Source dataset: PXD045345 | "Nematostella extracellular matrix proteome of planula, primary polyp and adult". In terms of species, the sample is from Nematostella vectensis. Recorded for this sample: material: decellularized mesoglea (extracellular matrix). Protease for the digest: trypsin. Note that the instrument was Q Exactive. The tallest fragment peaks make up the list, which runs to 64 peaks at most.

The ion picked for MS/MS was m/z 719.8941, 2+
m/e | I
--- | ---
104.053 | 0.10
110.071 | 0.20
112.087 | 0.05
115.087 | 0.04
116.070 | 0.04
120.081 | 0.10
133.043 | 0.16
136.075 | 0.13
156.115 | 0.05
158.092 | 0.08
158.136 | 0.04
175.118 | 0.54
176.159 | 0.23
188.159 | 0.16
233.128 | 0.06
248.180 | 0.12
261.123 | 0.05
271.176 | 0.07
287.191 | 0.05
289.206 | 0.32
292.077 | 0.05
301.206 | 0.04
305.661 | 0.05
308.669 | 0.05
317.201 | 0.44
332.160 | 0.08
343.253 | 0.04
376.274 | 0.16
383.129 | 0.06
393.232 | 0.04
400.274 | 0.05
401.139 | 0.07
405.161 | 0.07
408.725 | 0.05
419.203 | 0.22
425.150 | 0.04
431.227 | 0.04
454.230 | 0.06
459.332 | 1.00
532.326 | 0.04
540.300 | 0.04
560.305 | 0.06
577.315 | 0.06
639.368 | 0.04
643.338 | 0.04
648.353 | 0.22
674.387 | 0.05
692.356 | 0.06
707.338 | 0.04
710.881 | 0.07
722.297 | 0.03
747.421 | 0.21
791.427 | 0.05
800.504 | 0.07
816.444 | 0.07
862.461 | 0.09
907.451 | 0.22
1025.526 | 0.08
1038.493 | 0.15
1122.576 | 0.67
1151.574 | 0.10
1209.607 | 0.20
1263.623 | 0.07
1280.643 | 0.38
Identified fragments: 104.05 [immonium M], 112.09 [immonium R-NH3], 133.04 [immonium C(cam)], 136.08 [immonium Y], 158.09 [y1-NH3], 175.12 [y1], 233.13 [PY-CO internal], 261.12 [PY internal], 271.18 [y2-NH3], 289.21 [a1], 292.08 [C[Carbamidomethyl]M internal], 317.20 [b1], 332.16 [PYA internal], 405.16 [C[Carbamidomethyl]ML internal], 431.23 [PYAV internal], 532.33 [y4], 577.32 [b3], 648.35 [b4], 692.36 [y5], 710.88 [precursor-H2O^2], 722.30 [PYAVC[Carbamidomethyl]M internal], 747.42 [b5], 791.43 [y6], 862.46 [y7], 907.45 [b6], 1025.53 [y8], 1038.49 [b7], 1122.58 [y9], 1151.57 [b8]
Possible identities: {"[TMT6plex]-SPYAVC[Carbamidomethyl]MLIR": 0.99}
PTMs: a TMT 6/10/11-plex tag on the N-terminus and carbamidomethylation on C6
Precursor error: +4.3 ppm
Share of listed intensity explained: 52%
Bond coverage: 9 of 9
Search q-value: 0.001
Protein match: Coatomer subunit gamma (NEMVEDRAFT_v1g186367, A7S6Q5)
Residues: 225-234
Taxon: Nematostella vectensis